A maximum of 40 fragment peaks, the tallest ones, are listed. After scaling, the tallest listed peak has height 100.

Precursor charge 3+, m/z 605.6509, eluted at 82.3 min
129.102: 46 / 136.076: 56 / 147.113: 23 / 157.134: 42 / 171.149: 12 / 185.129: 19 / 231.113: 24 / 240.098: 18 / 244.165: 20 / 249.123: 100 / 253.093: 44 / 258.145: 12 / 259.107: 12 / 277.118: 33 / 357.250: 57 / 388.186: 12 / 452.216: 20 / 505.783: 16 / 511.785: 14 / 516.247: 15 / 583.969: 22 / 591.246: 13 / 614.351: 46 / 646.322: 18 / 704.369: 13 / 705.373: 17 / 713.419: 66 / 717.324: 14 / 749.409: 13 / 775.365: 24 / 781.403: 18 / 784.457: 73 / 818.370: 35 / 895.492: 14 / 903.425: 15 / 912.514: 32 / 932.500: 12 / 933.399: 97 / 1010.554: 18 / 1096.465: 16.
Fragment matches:
784.457 → y7
713.419 → y6
357.250 → y3
129.102 → y1-18
614.351 → y5
157.134 → a2
912.514 → y8
775.365 → b7
147.113 → y1
452.216 → b8^2
185.129 → b2
646.322 → b6
516.247 → b9^2
903.425 → b8
511.785 → y9-18^2
895.492 → y8-17
388.186 → b7^2
Best hit: ALKDM(ox)AEQQAVEQPLK (very strong, 99%)
Chemical formula: C77H131N21O27S | Monoisotopic mass: 1813.9244 Da | Error: +3.6 ppm | Explained intensity: 46% | Neutral mass: 1813.931 Da | Stretches of unproven order: A1-L2, K3-A6, E12-Q13, P14-L15

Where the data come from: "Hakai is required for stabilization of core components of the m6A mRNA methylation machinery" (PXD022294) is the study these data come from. This sample is of Drosophila melanogaster origin. Conditions of this sample: strain: S2R+; material: cells; genotype: control knockdown (lacZ dsRNA). The proteins underwent trypsin digestion. Fragmentation: HCD; instrument: Q Exactive Plus.